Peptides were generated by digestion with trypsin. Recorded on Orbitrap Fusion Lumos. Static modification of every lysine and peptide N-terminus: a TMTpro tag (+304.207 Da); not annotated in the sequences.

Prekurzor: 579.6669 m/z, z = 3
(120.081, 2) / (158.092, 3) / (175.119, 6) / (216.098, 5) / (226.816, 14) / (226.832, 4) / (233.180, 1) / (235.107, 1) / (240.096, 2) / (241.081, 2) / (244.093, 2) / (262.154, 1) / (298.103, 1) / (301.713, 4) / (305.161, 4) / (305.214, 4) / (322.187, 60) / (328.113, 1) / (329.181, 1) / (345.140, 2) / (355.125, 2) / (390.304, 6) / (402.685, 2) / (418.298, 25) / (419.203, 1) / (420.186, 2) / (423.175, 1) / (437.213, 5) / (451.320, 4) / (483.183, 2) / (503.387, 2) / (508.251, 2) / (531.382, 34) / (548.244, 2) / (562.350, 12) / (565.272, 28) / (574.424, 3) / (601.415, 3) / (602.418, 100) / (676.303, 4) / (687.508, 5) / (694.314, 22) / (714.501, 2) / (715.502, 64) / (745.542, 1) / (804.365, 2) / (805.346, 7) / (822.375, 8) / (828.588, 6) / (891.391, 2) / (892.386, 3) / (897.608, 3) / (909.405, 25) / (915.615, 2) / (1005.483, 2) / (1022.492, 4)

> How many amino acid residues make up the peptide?
13 residues in total.

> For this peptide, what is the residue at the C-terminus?
R = arginine.

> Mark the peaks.
120.08 is F immonium, 158.09 is y(1)-NH3, 175.12 is y(1), 216.10 is internal SQ, 244.09 is internal GAD, 305.16 is y(2)-NH3, 305.21 is cleaved tag, 322.19 is y(2), 329.18 is internal LSQ, 345.14 is internal SQE, 390.30 is a(1), 402.69 is y(7)-H2O++, 418.30 is b(1), 419.20 is y(3)-H2O, 420.19 is y(3)-NH3, 437.21 is y(3), 503.39 is a(2), 508.25 is y(4), 531.38 is b(2), 548.24 is y(5)-NH3, 565.27 is y(5), 574.42 is a(3), 602.42 is b(3), 676.30 is y(6)-H2O, 687.51 is a(4), 694.31 is y(6), 715.50 is b(4), 804.37 is y(7)-H2O, 805.35 is y(7)-NH3, 822.38 is y(7), 828.59 is b(5), 891.39 is y(8)-H2O, 892.39 is y(8)-NH3, 897.61 is b(6)-H2O, 909.41 is y(8), 915.62 is b(6), 1022.49 is y(9)

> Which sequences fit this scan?
LIALLSQEGADFR, confident

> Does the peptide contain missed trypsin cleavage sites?
No missed sites.

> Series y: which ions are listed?
y1, y2, y3, y4, y5, y6, y7, y8 and y9.

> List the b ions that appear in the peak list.
b1, b2, b3, b4, b5 and b6.

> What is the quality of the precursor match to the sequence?
The expected m/z is 579.6671, making the error -0.3 ppm.